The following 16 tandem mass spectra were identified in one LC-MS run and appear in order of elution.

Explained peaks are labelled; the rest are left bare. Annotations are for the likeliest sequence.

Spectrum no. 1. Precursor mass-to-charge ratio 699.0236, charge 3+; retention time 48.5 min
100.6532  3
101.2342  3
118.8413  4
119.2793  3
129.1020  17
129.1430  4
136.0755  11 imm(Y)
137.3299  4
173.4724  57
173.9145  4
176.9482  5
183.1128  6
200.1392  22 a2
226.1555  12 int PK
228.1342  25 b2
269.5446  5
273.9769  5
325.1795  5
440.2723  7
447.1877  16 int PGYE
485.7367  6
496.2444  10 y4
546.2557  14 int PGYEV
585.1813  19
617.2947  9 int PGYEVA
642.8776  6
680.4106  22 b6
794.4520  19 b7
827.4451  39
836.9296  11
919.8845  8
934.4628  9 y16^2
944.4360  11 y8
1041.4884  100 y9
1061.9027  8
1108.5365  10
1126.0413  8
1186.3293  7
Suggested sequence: INPKINNLM[+15.9949]PGYEVAKYD
Confidence: strong
Monoisotopic mass: 2094.0456 Da
Precursor error: +1.6 ppm
Backbone bonds with an ion: 6 of 17
From protein: Ceramide glucosyltransferase (UGCG, Q16739)

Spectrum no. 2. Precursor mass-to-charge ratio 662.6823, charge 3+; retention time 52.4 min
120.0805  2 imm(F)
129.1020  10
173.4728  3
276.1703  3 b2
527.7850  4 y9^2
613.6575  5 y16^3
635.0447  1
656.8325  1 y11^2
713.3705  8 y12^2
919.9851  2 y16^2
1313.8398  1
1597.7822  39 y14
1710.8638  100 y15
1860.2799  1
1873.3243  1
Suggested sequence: FKLGDLEEAPERERLPS
Confidence: strong
Monoisotopic mass: 1985.0218 Da
Precursor error: +1.6 ppm
Backbone bonds with an ion: 6 of 16
From protein: Sodium-dependent phosphate transporter 1 (SLC20A1, Q8WUM9)

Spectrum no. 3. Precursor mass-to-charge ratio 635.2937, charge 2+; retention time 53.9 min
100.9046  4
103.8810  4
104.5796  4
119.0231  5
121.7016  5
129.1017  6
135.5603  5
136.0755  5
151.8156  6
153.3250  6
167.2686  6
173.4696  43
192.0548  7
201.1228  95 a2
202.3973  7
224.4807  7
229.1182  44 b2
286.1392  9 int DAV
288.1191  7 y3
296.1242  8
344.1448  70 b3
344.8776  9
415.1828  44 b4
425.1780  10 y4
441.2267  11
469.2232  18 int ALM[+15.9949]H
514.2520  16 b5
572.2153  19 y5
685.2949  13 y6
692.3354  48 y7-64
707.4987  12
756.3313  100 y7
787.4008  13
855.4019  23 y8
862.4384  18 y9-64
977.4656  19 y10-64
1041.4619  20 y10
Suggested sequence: DLDAVALM[+15.9949]HPDG
Confidence: very strong
Monoisotopic mass: 1268.5707 Da
Precursor error: +1.7 ppm
Backbone bonds with an ion: 8 of 11
From protein: Lysosomal acid glucosylceramidase (GBA1, P04062)

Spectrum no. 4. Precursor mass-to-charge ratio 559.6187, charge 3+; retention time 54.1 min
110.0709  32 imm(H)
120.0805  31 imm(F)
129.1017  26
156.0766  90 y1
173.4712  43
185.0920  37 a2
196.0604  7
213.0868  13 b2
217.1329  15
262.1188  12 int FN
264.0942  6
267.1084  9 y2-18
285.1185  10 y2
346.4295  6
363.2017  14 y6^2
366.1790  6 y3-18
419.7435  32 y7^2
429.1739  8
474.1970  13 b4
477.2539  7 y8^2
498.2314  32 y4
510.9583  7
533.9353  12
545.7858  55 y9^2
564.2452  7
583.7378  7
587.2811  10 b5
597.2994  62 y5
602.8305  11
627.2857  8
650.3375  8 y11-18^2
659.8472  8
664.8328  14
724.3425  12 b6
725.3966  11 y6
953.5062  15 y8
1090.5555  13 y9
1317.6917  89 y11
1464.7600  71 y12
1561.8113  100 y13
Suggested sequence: DPFNIHDLKVNVEH
Confidence: very strong
Monoisotopic mass: 1675.8318 Da
Precursor error: +1.5 ppm
Backbone bonds with an ion: 12 of 13
From protein: ATP-dependent 6-phosphofructokinase, liver type (PFKL, P17858)

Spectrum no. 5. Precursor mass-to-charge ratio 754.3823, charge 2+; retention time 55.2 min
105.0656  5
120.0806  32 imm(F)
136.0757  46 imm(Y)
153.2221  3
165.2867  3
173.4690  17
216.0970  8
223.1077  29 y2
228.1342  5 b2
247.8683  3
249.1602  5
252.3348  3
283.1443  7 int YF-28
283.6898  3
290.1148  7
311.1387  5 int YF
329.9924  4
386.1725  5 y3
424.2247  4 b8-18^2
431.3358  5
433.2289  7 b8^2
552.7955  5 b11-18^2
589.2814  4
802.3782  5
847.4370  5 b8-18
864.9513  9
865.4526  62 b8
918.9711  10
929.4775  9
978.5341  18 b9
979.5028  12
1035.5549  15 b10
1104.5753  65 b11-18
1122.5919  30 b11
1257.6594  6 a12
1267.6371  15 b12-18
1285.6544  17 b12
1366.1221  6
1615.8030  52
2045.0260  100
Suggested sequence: VQTIHGTQIGSYFG
Confidence: strong
Monoisotopic mass: 1506.7467 Da
Precursor error: +2.2 ppm
Backbone bonds with an ion: 6 of 13
From protein: Integrin alpha-L (ITGAL, P20701)

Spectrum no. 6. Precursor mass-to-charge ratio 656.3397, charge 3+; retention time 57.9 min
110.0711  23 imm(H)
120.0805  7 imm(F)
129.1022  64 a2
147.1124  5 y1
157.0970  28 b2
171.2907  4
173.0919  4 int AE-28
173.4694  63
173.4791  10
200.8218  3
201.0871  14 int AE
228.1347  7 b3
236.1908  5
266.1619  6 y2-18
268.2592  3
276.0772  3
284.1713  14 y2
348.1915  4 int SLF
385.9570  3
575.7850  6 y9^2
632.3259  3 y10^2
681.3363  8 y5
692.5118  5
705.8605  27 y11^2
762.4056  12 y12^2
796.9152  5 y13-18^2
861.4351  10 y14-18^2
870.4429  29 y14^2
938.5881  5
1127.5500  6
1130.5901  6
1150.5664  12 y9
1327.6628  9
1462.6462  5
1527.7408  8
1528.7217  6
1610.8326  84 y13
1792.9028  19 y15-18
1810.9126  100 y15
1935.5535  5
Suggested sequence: GVAESLFLPRTDYSFHK
Confidence: very strong
Monoisotopic mass: 1965.9949 Da
Precursor error: +1.2 ppm
Backbone bonds with an ion: 10 of 16
From protein: HLA class II histocompatibility antigen, DP alpha 1 chain (HLA-DPA1, P20036)

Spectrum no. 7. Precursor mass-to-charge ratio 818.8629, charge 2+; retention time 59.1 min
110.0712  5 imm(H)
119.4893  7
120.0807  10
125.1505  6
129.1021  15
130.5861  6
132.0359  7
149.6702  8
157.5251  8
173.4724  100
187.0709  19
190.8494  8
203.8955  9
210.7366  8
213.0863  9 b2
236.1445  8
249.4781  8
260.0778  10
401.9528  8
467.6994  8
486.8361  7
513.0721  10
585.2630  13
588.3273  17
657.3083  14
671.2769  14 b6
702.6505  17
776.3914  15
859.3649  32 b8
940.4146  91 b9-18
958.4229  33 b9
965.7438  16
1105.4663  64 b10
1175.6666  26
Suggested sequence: DPAHSYTSVM[+15.9949]VDGEL
Confidence: strong
Monoisotopic mass: 1635.7087 Da
Precursor error: +1.6 ppm
Backbone bonds with an ion: 5 of 14
From protein: Semaphorin-4D (SEMA4D, Q92854)

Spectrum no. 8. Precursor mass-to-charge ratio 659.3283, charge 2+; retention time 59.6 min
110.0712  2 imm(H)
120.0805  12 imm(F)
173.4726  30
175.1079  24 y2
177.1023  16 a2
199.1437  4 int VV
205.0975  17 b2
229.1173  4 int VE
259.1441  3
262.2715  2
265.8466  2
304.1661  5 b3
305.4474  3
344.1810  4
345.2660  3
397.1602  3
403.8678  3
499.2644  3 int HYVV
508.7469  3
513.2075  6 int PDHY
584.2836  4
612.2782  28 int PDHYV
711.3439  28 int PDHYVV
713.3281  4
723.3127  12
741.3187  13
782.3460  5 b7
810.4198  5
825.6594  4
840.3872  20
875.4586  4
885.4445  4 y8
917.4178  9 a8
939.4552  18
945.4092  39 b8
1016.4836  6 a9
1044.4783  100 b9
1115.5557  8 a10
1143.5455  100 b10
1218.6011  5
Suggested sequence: GFVEPDHYVVVG
Confidence: very strong
Monoisotopic mass: 1316.6401 Da
Precursor error: +1.5 ppm
Backbone bonds with an ion: 7 of 11
From protein: Transferrin receptor protein 1 (TFRC, P02786)

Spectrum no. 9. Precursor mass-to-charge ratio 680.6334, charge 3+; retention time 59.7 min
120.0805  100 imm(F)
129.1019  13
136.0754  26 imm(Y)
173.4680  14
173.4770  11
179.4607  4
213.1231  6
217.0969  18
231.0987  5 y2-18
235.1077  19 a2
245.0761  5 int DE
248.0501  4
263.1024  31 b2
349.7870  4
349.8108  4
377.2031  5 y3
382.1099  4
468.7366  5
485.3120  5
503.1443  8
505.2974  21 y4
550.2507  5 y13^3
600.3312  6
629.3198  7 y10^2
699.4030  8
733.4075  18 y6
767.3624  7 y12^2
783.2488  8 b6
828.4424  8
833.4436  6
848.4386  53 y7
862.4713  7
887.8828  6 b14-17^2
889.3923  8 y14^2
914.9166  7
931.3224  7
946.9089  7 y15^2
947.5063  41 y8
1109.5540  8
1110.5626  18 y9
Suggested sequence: FDEDEM[+15.9949]FYVDLDKKET
Confidence: very strong
Monoisotopic mass: 2038.8718 Da
Precursor error: +3.2 ppm
Backbone bonds with an ion: 11 of 15
From protein: HLA class II histocompatibility antigen, DP alpha 1 chain (HLA-DPA1, P20036)

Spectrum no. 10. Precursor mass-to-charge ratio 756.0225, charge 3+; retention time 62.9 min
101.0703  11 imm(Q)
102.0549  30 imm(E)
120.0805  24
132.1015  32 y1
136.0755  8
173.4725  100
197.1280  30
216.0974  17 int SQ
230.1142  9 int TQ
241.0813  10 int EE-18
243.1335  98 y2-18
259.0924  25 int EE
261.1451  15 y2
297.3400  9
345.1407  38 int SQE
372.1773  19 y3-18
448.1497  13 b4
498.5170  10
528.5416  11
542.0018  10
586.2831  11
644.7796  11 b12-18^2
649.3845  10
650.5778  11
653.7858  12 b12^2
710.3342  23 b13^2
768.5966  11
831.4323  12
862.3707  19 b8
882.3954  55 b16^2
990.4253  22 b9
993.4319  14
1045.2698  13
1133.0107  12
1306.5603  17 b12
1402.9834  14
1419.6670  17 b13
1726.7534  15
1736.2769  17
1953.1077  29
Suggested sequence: GDQM[+15.9949]AQKSQSTQISQELEEL
Confidence: strong
Monoisotopic mass: 2265.0431 Da
Precursor error: +1.1 ppm
Backbone bonds with an ion: 8 of 19
From protein: Low affinity immunoglobulin epsilon Fc receptor (FCER2, P06734)

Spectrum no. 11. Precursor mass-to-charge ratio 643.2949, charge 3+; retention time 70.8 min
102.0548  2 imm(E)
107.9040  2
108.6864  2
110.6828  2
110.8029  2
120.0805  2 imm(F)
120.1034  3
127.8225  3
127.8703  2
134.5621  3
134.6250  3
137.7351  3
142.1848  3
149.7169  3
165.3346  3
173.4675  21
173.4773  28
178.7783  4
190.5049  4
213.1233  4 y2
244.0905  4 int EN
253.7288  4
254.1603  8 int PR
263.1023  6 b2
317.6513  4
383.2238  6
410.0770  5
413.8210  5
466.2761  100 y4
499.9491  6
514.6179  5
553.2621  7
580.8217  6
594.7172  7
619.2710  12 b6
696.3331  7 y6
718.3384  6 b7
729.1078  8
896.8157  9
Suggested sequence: FDLGDAVVDGENDDPRPP
Confidence: strong
Monoisotopic mass: 1926.8595 Da
Precursor error: +1.7 ppm
Backbone bonds with an ion: 6 of 17
From protein: CD99 antigen (CD99, P14209)

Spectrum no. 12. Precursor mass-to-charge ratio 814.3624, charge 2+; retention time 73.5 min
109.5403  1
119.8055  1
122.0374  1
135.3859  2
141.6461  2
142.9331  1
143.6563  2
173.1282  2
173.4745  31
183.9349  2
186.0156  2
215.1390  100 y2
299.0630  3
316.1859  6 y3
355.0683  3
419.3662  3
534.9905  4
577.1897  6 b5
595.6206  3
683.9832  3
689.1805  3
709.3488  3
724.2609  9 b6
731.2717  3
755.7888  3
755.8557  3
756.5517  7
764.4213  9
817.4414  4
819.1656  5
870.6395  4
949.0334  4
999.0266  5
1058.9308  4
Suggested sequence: ADM[+15.9949]DQFTASISETPV
Confidence: strong
Monoisotopic mass: 1626.7083 Da
Precursor error: +1.2 ppm
Backbone bonds with an ion: 4 of 14
From protein: Amyloid beta precursor like protein 2 (APLP2, Q06481)

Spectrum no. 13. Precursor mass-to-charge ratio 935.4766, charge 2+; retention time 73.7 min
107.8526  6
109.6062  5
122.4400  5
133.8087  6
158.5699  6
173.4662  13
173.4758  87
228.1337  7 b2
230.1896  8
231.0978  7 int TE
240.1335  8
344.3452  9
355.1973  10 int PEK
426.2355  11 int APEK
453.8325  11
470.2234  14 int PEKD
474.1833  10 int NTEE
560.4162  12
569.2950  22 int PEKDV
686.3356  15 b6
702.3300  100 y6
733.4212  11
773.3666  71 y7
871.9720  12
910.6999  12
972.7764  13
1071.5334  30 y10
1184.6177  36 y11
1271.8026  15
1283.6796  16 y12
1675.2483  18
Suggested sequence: INTEEVINAIAPEKDVD
Confidence: strong
Monoisotopic mass: 1868.9367 Da
Precursor error: +1.0 ppm
Backbone bonds with an ion: 6 of 16
From protein: C-1-tetrahydrofolate synthase, cytoplasmic (MTHFD1, P11586)

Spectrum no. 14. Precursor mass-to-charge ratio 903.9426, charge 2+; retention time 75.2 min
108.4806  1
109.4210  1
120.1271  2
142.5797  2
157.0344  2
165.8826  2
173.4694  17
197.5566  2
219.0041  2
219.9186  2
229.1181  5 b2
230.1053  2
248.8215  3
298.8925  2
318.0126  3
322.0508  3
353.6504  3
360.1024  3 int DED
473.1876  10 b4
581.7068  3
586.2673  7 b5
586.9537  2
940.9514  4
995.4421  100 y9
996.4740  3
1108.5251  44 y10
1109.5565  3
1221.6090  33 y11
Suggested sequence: LDEDIILPSSFERGSE
Confidence: strong
Monoisotopic mass: 1805.8683 Da
Precursor error: +1.3 ppm
Backbone bonds with an ion: 5 of 15
From protein: HERV-H LTR-associating protein 2 (HHLA2, Q9UM44)

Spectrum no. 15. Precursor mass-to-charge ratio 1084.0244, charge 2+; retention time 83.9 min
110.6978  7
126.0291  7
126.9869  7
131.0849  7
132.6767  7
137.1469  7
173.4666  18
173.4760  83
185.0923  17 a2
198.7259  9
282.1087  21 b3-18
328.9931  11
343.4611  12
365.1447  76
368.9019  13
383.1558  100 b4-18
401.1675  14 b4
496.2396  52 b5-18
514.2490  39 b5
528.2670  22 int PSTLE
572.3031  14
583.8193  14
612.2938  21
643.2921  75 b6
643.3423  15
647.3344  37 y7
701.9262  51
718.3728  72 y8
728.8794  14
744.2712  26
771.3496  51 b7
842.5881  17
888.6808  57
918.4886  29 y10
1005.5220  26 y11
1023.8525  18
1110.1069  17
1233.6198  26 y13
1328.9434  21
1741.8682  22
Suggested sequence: DPSTLEQYDLSSLAKSEGGLG
Confidence: strong
Monoisotopic mass: 2166.0328 Da
Precursor error: +0.7 ppm
Backbone bonds with an ion: 9 of 20
From protein: Cation-independent mannose-6-phosphate receptor (IGF2R, P11717)

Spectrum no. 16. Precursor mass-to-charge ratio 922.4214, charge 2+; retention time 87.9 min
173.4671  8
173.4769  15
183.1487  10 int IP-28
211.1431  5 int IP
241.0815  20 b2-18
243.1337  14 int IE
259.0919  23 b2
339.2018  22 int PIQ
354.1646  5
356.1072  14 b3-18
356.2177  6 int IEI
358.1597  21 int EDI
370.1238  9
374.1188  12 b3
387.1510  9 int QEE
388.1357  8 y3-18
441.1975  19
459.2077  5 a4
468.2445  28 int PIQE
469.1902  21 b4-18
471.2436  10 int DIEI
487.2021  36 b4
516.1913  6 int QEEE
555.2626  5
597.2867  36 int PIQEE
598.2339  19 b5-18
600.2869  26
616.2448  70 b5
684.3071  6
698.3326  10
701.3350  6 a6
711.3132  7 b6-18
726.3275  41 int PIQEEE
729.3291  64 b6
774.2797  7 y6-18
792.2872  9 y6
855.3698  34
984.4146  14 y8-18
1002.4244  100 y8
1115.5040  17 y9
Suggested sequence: EEDIEIIPIQEEEEE
Confidence: very strong
Monoisotopic mass: 1842.8258 Da
Precursor error: +1.3 ppm
Backbone bonds with an ion: 7 of 14
From protein: B-lymphocyte antigen CD20 (MS4A1, P11836)

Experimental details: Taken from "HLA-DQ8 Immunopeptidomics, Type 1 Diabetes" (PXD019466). Sample species: Homo sapiens. Recorded for this sample: material: B lymphoblastoid cells (EBV-transformed), HLA-DQ8 immunopurified peptides; extract: anti-HLA-DQ immunoaffinity, acid elution. A protease was not used on the sample before the peptides were measured. Acquired on Orbitrap Fusion.